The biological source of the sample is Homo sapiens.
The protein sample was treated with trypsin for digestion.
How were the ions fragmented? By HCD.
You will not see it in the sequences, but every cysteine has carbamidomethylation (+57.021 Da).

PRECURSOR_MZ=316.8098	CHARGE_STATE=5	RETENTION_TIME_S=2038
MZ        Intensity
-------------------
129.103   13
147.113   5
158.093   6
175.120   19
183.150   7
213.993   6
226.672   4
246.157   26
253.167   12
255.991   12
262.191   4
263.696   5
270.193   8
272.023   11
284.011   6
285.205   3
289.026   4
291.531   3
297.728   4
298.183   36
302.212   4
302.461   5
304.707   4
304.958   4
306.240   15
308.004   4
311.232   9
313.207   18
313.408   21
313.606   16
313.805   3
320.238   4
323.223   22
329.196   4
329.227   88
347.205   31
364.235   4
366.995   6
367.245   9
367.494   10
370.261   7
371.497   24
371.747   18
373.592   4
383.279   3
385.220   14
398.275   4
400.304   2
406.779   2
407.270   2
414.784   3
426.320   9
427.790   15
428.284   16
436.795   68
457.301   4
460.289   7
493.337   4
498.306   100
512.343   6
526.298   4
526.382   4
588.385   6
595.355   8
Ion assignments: 158.093 is y1-NH3+, 175.120 is y1+, 183.150 is a2+, 246.157 is y2+, 270.193 is int. LR, 285.205 is int. KR, 291.531 is y7+++, 298.183 is b5++, 313.207 is parent-H2O^5, 313.408 is parent-NH3^5, 313.606 is parent-NH3^5 iso1, 313.805 is parent-NH3^5 iso2, 329.196 is y3-H2O+, 329.227 is y8+++, 347.205 is y3+, 364.235 is y6-NH3++, 367.245 is b3+, 383.279 is int. LRL, 385.220 is int. RLD, 427.790 is y7-H2O++, 428.284 is y7-NH3++, 436.795 is y7++, 457.301 is y11+++, 460.289 is y4+, 493.337 is y8++, 498.306 is int. LRLD, 526.382 is int. IKRK, 588.385 is y5+, 595.355 is b5+
Ranking:
1. PLRLDIKRKLTAR [confident, 99%]
Molecular formula: C70H130N24O17
Error: +5.1 ppm
Intensity explained: 68%
Bonds covered: 9 of 12
Protein match: Coatomer subunit beta' (COPB2, P35606)
Location: 2-14
Taxon: Homo sapiens